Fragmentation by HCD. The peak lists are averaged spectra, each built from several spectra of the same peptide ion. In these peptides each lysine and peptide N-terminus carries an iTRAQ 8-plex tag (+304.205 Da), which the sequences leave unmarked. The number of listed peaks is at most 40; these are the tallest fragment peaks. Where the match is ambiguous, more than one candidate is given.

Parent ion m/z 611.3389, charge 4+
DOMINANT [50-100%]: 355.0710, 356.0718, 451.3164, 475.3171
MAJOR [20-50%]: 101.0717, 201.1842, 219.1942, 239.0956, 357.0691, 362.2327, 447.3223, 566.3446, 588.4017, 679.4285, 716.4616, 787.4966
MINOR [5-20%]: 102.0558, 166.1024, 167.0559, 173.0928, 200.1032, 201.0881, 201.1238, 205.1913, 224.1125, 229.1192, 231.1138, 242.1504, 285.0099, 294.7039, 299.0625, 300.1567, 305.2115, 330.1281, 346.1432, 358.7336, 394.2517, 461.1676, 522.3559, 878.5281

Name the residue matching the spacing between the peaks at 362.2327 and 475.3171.
The observed gap, 113.0844, agrees with the residue mass of leucine or isoleucine (L/I), 113.0841.

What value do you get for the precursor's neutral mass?
(m/z − 1.00728) × 4 = 2441.326 Da.

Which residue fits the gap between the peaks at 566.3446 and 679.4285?
Observed 113.0839, residue mass 113.0841, matched to leucine or isoleucine (L/I).

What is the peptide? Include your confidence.
1. GLLQAVDDFTAEAQLDK: confident

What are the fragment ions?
{"immonium Q": 101.0717, "immonium E": 102.0558, "internal TA": 173.0928, "internal QA": 200.1032, "internal AE": 201.0881, "internal LD-CO": 201.1238, "internal LD": 229.1192, "internal LQ": 242.1504, "cleaved tag": 305.2115, "internal VDD": 330.1281, "b1+": 362.2327, "a2+": 447.3223, "y1+": 451.3164, "b2+": 475.3171, "y2+": 566.3446, "b3+": 588.4017, "y3+": 679.4285, "b4+": 716.4616, "b5+": 787.4966, "y5+": 878.5281}

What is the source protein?
Nucleoid-associated protein YejK (yejK, P33920), residues 200 to 216.

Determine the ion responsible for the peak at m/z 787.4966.
The ion observed at m/z 787.4966 is b5+. It represents the first 5 residues (GLLQA), charge 1+.

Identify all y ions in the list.
y1, y2, y3 and y5.